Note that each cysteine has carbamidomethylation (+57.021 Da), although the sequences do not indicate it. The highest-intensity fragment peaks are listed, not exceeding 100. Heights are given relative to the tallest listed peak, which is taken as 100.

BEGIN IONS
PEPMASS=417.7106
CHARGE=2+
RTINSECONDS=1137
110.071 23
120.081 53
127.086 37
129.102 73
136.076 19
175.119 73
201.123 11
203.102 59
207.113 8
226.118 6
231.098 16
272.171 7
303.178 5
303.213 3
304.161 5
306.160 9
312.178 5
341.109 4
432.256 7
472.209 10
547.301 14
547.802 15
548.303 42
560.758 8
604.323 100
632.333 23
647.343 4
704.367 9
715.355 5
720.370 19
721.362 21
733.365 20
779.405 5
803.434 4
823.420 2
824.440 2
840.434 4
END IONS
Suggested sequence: TEGQLMR
ID confidence: confident
Modifications: none
Formula: C33H59N11O12S
Theoretical neutral mass: 833.4065 Da
Error: +0.1 ppm
Bond coverage: 5 of 6
Order taken from the database: Q4-L5
Fragment annotation:
m/z 175.119: y(1)
m/z 203.102: a(2)
m/z 231.098: b(2)
m/z 306.160: y(2)
m/z 547.301: y(4)
m/z 604.323: y(5)
m/z 715.355: y(6)-H2O
m/z 733.365: y(6)

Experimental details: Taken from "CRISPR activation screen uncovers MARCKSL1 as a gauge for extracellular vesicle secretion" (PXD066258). The sample was obtained from Homo sapiens. Proteins were proteolysed with trypsin. Fragmentation mode: HCD.